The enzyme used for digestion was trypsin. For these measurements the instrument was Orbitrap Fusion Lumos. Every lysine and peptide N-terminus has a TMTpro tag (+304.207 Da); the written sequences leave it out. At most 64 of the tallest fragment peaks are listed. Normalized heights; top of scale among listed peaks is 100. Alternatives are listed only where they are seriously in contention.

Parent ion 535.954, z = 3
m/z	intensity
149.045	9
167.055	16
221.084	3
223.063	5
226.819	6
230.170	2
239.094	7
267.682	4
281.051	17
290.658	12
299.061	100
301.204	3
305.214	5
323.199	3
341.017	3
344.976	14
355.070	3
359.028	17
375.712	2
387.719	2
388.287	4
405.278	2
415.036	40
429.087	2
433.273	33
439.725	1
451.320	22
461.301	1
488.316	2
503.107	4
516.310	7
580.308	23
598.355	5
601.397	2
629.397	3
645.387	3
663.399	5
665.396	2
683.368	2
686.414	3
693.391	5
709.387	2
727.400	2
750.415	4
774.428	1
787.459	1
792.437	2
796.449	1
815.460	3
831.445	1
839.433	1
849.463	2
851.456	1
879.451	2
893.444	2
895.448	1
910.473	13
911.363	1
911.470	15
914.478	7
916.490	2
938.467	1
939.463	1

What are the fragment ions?
y1 (451.320), y2 (598.355), y3 (727.400), b1 (433.273), b2 (580.308), b3 (693.391), b4 (750.415), b5 (879.451), y3-CH4SO (663.399), y3-H2O (709.387), y4-CH4SO (792.437), y5-CH4SO (849.463), y5-H2O (895.448), b2-CH4SO (516.310), b3-CH4SO (629.397), b4-CH4SO (686.414), b5-CH4SO (815.460), a1 (405.278), a3 (665.396), a5 (851.456), cleaved tag (305.214)

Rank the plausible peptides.
QM(+15.99)LGEEM(+15.99)K - 0.99

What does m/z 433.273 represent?
Ion: b1. m/z: 433.273. Corresponds to the first residue (Q), charge 1+.

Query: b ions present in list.
b1, b2, b3, b4 and b5.

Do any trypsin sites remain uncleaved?
There are none.

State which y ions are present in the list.
y1, y2 and y3.